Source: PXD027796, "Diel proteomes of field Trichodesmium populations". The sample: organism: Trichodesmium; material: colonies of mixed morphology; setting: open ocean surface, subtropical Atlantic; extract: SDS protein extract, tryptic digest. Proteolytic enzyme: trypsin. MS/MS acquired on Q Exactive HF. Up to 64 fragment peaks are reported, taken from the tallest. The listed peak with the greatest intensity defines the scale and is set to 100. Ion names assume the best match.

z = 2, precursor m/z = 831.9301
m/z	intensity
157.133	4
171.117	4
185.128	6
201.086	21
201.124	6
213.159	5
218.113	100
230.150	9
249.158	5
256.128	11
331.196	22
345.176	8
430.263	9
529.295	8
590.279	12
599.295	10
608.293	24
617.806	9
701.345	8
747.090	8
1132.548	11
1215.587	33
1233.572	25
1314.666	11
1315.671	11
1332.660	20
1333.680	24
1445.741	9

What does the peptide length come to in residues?
Residues: 17.

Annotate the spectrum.
157.133: IA-28 internal, 185.128: IA internal, 201.086: y2-17, 201.124: TV internal, 213.159: VL internal, 218.113: y2, 230.150: b2, 331.196: y3, 345.176: b3, 430.263: y4, 529.295: b5, 608.293: b13-18^2+, 701.345: b7, 1132.548: b12, 1215.587: b13-18, 1332.660: b14, 1445.741: b15

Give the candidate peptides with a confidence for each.
TKDIAGDGTTTATVLAQ
Chance of being right: 99%

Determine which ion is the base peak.
The ion y2 gives the peak at m/z 218.113; it corresponds to the last 2 residues (AQ), charge 1+.

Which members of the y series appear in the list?
y2, y3 and y4.

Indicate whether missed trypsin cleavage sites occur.
1, located after K2.

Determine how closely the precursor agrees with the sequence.
The expected m/z is 831.9309, making the error -0.9 ppm.